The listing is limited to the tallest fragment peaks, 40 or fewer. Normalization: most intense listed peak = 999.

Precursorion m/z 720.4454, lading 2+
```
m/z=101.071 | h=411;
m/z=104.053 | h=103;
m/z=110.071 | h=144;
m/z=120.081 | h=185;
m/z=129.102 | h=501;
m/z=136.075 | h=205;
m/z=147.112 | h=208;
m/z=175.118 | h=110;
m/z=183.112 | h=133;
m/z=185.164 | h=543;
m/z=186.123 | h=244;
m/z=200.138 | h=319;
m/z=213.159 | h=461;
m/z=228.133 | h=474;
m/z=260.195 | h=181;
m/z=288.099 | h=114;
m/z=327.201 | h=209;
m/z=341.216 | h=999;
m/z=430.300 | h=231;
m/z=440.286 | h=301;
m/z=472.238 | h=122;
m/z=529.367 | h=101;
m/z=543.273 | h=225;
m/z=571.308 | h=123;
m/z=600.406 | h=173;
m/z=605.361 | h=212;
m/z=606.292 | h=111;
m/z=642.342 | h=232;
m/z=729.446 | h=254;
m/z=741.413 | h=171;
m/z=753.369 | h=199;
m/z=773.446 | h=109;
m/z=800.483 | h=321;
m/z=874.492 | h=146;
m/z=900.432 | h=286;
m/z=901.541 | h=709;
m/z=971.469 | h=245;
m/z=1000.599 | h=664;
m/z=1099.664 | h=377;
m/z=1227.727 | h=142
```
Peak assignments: 101.071 -> imm Q, 129.102 -> y1-H2O+, 147.112 -> y1+, 185.164 -> a2+, 200.138 -> internal VQ-CO, 213.159 -> b2+, 228.133 -> internal VQ, 260.195 -> y2+, 327.201 -> internal VQV, 341.216 -> b3+, 430.300 -> y4+, 440.286 -> b4+, 529.367 -> y5+, 600.406 -> y6+, 605.361 -> y12-H2O++, 729.446 -> y7+, 800.483 -> y8+, 1000.599 -> y10+, 1099.664 -> y11+, 1227.727 -> y12+
Proposed peptide: IVQVVTAEAVAVLK
Probability correct: 0.99
Runners-up: -
Modifications: none; Elemental formula: C66H118N16O19; Calculated mass: 1438.8759 Da; Bonds covered: 10 of 13; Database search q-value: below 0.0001; Observed mass: 1438.876 Da

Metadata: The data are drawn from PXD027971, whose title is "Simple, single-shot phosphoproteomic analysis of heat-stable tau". Species in the dataset: Macaca mulatta and Rattus norvegicus. The study develops an antibody-free, single-shot LC-MS/MS method to profile phosphorylation across the whole heat-stable tau protein, first in young versus aged rat frontal cortex and then in rhesus macaque prefrontal cortex. Macaques of different ages, young (<18 years) and aged (>18 years), including an aged animal with known low tau phosphorylation, were analysed. Each sample was run as total lysate and after TiO2 phosphopeptide enrichment, using either DTT or TCEP reduction. The sample: material: dorsolateral prefrontal cortex; time: 25.3 years of age; age group: aged; extract: heat-stable fraction, total lysate (unenriched). Proteolytic enzyme: trypsin. Instrument for these spectra: Q Exactive.